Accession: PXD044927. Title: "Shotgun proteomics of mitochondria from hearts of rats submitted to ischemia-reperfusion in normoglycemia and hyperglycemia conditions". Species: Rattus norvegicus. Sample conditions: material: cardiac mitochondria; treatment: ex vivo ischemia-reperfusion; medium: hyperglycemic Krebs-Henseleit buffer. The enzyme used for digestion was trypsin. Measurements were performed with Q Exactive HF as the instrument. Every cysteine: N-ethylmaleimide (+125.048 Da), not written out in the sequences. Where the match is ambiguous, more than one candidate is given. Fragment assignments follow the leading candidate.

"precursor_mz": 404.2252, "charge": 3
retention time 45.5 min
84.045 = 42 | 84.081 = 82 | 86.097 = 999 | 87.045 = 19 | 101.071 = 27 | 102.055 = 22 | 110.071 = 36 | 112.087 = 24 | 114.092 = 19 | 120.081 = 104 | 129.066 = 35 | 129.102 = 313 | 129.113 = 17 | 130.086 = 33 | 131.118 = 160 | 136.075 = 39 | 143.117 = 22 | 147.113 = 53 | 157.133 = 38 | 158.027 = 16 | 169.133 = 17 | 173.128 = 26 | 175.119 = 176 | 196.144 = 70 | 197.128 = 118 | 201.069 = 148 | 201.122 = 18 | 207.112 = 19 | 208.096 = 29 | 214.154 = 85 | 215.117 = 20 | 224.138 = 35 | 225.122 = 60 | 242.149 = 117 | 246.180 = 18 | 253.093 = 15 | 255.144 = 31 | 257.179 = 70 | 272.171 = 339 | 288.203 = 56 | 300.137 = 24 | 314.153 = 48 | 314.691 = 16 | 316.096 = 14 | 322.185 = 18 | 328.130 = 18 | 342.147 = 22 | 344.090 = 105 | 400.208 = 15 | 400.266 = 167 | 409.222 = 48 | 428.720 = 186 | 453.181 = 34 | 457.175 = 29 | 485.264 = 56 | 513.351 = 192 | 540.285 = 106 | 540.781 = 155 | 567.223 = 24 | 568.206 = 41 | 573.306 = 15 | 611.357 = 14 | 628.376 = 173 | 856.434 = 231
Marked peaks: 84.05 -> immonium Q-NH3, 84.08 -> immonium K-NH3, 86.10 -> immonium L/I, 101.07 -> immonium Q, 112.09 -> immonium R-NH3, 129.11 -> immonium R, 175.12 -> y1+, 214.15 -> a2+, 224.14 -> b2-H2O+, 225.12 -> b2-NH3+, 242.15 -> b2+, 255.14 -> y2-NH3+, 257.18 -> y4++, 272.17 -> y2+, 314.15 -> internal IC-CO, 314.69 -> y5++, 316.10 -> internal CD-CO, 342.15 -> internal IC, 344.09 -> internal CD, 400.27 -> y3+, 428.72 -> y6++, 457.18 -> internal ICD, 485.26 -> y7++, 513.35 -> y4+, 540.29 -> y8-H2O++, 540.78 -> y8-NH3++, 628.38 -> y5+, 856.43 -> y6+
ID: LQICDIKPR, 99%
PTMs: only the fixed ones
Molecular formula: C53H91N15O15S
Precursor mass error: -0.2 ppm
Matched intensity: 68%
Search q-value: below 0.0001